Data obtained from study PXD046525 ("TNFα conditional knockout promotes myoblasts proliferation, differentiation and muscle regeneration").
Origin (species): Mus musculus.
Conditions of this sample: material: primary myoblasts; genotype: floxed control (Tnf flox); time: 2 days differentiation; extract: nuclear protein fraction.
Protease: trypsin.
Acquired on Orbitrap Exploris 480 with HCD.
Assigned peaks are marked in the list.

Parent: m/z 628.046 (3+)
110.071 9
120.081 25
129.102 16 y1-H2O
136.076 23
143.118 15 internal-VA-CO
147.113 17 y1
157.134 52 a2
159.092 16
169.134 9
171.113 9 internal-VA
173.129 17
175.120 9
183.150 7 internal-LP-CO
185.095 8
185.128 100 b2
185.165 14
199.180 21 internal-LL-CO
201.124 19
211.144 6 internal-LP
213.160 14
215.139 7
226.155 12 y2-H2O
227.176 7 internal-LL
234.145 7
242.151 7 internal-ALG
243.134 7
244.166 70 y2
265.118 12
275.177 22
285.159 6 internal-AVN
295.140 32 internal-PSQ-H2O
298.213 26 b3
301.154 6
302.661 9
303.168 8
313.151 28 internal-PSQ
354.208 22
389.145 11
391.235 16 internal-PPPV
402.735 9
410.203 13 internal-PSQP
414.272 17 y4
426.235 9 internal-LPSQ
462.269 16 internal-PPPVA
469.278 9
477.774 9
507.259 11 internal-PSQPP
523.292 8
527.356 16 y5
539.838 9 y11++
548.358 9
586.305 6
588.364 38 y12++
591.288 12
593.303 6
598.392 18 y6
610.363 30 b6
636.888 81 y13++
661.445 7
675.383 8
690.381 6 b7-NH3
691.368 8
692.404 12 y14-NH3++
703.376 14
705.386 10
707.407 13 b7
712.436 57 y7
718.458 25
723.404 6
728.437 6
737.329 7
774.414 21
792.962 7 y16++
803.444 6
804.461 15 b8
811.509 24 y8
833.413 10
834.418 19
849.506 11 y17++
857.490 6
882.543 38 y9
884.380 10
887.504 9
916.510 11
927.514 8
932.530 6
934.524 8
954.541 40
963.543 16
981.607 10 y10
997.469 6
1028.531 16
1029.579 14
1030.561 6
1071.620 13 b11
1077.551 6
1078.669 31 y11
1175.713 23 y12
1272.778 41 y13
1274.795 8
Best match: ALLPSQPPPVAVNALGLPK, 0.99
PTMs: none; Formula: C88H148N22O23; Theoretical neutral mass: 1881.1088 Da; Protein match: Palladin (Palld, Q9ET54); Location: 864-882; Species: Mus musculus; Observed mass: 1881.116 Da